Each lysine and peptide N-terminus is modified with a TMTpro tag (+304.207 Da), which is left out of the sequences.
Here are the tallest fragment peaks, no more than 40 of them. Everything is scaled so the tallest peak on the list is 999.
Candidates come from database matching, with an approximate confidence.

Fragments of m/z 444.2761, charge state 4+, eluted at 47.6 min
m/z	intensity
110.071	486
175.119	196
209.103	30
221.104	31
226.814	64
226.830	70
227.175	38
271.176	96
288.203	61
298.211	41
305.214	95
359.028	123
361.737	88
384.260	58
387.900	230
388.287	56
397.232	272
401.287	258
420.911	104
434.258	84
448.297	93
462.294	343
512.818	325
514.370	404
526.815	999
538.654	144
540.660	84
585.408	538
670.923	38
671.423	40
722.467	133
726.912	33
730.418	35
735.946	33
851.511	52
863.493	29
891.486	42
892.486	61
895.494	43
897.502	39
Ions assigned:
- y1 +R, 175.119
- y2 +L, 288.203
- y3 +L, 401.287
- y4 +I, 514.370
- y5 +A, 585.408
- y6 +H, 722.467
- y6++, 361.737
- y7 +E, 851.511
- y9++ +GK, 670.923
- b1 +E, 434.258
- b3++ +GK, 462.294
- b4++ +E, 526.815
- b5+++ +H, 397.232
- b6+++ +A, 420.911
- y2-NH3, 271.176
- y3-NH3, 384.260
- int. HA, 209.103
- int. IL, 227.175
- int. AIL, 298.211
- Imm-H, 110.071
- cleaved tag, 305.214
- y9++ M+1, 671.423
Peptide: EGKEHAILLR (high)
Mods: only the fixed ones
Theoretical neutral mass: 1773.0758 Da
Precursor mass error: -0.3 ppm
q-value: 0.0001
Source protein: Signal peptidase I (lepB, Q6MPK1)
Species: Bdellovibrio bacteriovorus
Stretches of unproven order: G2-K3

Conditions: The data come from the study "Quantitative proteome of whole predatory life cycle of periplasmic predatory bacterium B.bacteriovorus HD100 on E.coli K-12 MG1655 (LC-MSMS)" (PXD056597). This one is from Bdellovibrio bacteriovorus HD100. The sample: strain: HD100 and K-12 MG1655; material: cell pellet; genotype: wild type; medium: Ca/HEPES buffer. Protein digestion was performed with trypsin. Measured on Orbitrap Fusion Lumos.